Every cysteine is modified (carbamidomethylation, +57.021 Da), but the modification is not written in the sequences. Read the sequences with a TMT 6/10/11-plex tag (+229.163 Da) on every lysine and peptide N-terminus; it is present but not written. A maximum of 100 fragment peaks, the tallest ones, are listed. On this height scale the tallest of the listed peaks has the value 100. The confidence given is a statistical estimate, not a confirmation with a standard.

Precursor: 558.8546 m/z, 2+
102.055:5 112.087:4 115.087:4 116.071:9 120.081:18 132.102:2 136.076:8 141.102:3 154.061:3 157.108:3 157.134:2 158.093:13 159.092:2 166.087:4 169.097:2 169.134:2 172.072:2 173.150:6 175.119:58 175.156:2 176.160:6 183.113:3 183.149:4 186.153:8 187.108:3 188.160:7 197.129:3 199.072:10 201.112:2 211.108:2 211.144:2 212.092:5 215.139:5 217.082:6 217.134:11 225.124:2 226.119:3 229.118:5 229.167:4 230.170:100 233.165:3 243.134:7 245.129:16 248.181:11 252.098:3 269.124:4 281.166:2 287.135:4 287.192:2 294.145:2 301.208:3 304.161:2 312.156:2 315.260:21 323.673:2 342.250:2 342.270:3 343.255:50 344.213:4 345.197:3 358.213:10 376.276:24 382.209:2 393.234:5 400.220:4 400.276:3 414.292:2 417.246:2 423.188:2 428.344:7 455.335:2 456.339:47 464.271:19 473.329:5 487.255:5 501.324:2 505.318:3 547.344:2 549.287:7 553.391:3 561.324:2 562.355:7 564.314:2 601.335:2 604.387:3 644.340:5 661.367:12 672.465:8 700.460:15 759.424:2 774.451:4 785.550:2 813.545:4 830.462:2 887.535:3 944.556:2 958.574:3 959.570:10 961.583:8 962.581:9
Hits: {"LLPFLER": 0.99}
Modified residues: only the fixed ones; Calculated mass: 1115.6906 Da; Mass error: +3.6 ppm; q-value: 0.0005
Labelled peaks:
102.055 → immonium E
112.087 → immonium R-NH3
120.081 → immonium F
157.108 → y1-H2O
158.093 → y1-NH3
175.119 → y1
230.170 → intact tag
287.135 → y2-NH3
304.161 → y2
315.260 → a1
343.255 → b1
358.213 → int(LPF)
400.220 → y3-NH3
417.246 → y3
428.344 → a2
456.339 → b2
487.255 → int(PFLE)
553.391 → b3
564.314 → y4
644.340 → y5-NH3
661.367 → y5
672.465 → a4
700.460 → b4
774.451 → y6
785.550 → a5
813.545 → b5

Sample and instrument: Sample from Emiliania huxleyi. The protease here was trypsin. Instrument: Q Exactive HF (fragmentation by HCD).